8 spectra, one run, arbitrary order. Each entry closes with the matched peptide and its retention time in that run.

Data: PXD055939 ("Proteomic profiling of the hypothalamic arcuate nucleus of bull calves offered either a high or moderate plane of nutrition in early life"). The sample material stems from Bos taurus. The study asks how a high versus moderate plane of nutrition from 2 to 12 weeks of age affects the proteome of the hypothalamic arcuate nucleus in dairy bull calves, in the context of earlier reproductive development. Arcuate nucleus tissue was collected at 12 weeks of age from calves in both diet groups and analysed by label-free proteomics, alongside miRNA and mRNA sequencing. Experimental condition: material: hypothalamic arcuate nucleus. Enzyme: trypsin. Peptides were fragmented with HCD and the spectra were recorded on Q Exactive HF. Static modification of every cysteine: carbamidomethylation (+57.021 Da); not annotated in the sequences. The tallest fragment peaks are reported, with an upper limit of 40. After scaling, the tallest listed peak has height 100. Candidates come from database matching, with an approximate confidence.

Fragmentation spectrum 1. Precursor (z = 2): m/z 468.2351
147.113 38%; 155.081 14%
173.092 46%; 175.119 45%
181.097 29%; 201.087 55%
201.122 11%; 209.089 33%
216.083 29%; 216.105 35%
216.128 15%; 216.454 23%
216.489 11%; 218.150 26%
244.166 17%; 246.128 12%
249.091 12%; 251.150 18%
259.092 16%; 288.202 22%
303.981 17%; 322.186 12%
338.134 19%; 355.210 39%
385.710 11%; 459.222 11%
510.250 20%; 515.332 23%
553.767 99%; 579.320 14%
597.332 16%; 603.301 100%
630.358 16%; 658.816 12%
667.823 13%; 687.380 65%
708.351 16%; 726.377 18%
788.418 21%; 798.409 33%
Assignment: M[Oxidation]TGDNIIR
Match probability: 99%
Identified fragments: {"y6": 687.380, "y1": 175.119, "y4": 515.332, "y2": 288.202, "y7": 788.418, "y5": 630.358, "b2": 249.091, "y7-H2O^2": 385.710}
tR = 27.8 min

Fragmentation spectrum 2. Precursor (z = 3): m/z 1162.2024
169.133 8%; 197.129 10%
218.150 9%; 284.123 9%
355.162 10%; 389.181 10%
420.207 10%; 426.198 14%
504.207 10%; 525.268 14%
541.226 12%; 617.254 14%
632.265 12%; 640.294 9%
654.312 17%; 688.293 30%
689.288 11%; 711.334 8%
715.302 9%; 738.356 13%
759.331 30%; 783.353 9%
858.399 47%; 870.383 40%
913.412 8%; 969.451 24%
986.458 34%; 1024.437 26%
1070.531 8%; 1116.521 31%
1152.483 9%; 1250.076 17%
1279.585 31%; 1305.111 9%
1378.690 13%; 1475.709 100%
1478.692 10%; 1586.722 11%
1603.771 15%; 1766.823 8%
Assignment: AFDPDAAAVQPYQDQTYQPVYFVSESFSDAK
Match probability: 99%
Identified fragments: {"y13": 1475.709, "b9": 858.399, "y8": 870.383, "b10": 986.458, "y11": 1279.585, "y10": 1116.521, "b8": 759.331, "b7": 688.293, "y9": 969.451, "y6": 654.312, "y21^2": 1250.076, "y14": 1603.771, "b6": 617.254, "internal PDAAAV": 525.268, "internal PDAAA": 426.198, "y13^2": 738.356, "internal PYQDQ": 632.265, "y14-NH3": 1586.722, "internal QPY": 389.181, "internal PDAA": 355.162, "y4": 420.207, "internal PV": 197.129, "internal PYQD": 504.207, "y2": 218.150, "y11^2": 640.294, "internal PDA": 284.123, "y7": 783.353, "y15": 1766.823, "internal PV-CO": 169.133}
tR = 98.1 min

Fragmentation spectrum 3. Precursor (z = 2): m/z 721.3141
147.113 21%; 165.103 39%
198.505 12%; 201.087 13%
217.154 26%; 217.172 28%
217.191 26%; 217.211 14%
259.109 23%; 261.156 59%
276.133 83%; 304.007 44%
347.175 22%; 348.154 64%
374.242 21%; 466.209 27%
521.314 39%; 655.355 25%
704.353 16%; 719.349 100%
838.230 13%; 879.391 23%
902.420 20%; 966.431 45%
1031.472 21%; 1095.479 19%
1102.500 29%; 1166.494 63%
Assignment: FQAESCPGVGM[Oxidation]SR
Match probability: 99%
Identified fragments: {"y7": 719.349, "b2": 276.133, "y11": 1166.494, "y9": 966.431, "y11-CH4SO": 1102.500, "y4": 466.209, "y7-CH4SO": 655.355, "b2-NH3": 259.109, "y8": 879.391, "b3": 347.175, "y9-CH4SO": 902.420, "internal AE": 201.087}
tR = 28.9 min

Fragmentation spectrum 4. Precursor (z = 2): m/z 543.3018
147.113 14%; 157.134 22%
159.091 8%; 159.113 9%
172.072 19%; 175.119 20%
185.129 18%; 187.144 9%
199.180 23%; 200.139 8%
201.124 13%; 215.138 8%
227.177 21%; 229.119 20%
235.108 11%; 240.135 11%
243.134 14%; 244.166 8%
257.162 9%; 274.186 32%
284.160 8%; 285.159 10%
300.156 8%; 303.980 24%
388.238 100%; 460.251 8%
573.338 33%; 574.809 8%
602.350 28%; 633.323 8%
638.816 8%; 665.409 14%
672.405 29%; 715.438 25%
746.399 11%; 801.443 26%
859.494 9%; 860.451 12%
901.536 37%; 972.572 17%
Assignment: GNLEVLADVR
Match probability: 99%
Identified fragments: {"y5": 573.338, "y2": 274.186, "y6": 672.405, "y7": 801.443, "y1": 175.119, "b2": 172.072, "b3": 285.159, "a3": 257.162, "y4": 460.251, "internal LAD": 300.156}
Further peaks fit a co-eluting peptide: IASVLGISTPK [z=2] - y1 147.113, b2 185.129, y2 244.166, y6 602.350, y7 715.438, y9 901.536, y10 972.572
tR = 64.1 min

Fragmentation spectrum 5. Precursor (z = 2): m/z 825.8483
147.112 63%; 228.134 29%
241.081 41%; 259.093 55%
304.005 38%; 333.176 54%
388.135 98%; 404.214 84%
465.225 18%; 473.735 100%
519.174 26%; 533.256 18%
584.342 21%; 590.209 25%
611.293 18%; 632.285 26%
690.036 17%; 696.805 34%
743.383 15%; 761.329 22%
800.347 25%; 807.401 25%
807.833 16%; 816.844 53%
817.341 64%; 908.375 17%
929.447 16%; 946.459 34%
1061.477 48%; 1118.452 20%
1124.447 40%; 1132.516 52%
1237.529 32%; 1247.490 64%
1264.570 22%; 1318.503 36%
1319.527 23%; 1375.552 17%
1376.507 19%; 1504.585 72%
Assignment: [Acetyl]-SEEMADQREEAGEK
Match probability: 99%
Identified fragments: {"y8^2": 473.735, "b3": 388.135, "y4": 404.214, "b13": 1504.585, "b10": 1247.490, "parent-NH3^2": 817.341, "y1": 147.112, "b2": 259.093, "y3": 333.176, "parent-H2O^2": 816.844, "y10": 1132.516, "y9": 1061.477, "b2-H2O": 241.081, "b11": 1318.503, "y8": 946.459, "y12^2": 696.805, "y11^2": 632.285, "b4": 519.174, "b5": 590.209, "y13^2": 761.329, "b9": 1118.452, "y8-NH3^2": 465.225, "y5": 533.256, "b12": 1375.552}
tR = 25.3 min

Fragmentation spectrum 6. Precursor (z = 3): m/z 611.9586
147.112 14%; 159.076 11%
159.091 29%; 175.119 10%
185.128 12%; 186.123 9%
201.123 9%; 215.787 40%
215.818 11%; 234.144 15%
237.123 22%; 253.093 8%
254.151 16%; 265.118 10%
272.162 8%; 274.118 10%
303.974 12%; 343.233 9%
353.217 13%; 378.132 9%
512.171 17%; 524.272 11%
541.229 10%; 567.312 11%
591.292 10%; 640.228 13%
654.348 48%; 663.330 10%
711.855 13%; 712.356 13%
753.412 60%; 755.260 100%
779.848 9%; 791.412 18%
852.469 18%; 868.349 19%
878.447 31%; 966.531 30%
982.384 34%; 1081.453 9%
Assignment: HDSGDQDINVVSGYISK
Match probability: 99%
Identified fragments: {"b7": 755.260, "y7": 753.412, "y6": 654.348, "b9": 982.384, "y9": 966.531, "b8": 868.349, "y8": 852.469, "b5": 512.171, "y2": 234.144, "y1": 147.112, "b6": 640.228, "y5": 567.312, "b10^2": 541.229, "internal IS": 201.123, "b10": 1081.453, "b7^2": 378.132, "b2": 253.093}
tR = 59.0 min

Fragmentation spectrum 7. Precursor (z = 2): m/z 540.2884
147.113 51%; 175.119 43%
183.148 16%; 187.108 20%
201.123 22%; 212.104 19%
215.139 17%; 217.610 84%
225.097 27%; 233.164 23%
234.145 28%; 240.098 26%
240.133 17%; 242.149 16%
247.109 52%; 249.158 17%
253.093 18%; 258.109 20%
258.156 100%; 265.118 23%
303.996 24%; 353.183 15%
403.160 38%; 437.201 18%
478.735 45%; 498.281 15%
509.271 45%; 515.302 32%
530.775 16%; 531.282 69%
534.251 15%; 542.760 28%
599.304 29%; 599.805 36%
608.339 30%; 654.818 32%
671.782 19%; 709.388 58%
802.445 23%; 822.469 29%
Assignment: QELTVFQSK
Match probability: 99%
Identified fragments: {"parent-H2O^2": 531.282, "y6": 709.388, "y1": 147.113, "y4": 509.271, "y5": 608.339, "y7": 822.469, "y2": 234.145, "b2-H2O": 240.098, "b2": 258.109, "b3-H2O": 353.183}
tR = 49.4 min

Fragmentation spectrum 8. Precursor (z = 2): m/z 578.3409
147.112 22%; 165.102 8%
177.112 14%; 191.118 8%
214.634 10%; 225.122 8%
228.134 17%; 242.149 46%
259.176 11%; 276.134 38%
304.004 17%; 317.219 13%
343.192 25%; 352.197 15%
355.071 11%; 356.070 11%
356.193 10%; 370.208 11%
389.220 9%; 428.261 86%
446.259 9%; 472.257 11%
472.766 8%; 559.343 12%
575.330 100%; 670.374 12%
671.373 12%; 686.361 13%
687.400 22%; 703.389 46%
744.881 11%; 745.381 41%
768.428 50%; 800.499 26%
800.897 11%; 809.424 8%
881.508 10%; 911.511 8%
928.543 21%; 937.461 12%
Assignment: LNQLQLEGLK
Match probability: 99%
Identified fragments: {"y6": 687.400, "y1": 147.112, "y8": 928.543, "b2": 228.134, "y3": 317.219, "y5": 559.343, "y6-NH3": 670.374, "internal QLQ": 370.208, "b3": 356.193, "y4": 446.259, "y8-NH3": 911.511}
Further peaks fit a co-eluting peptide: FQIPPNAELK [z=2] - b2 276.134, b3 389.220, y6 671.373, y7 768.428, y8 881.508
tR = 60.7 min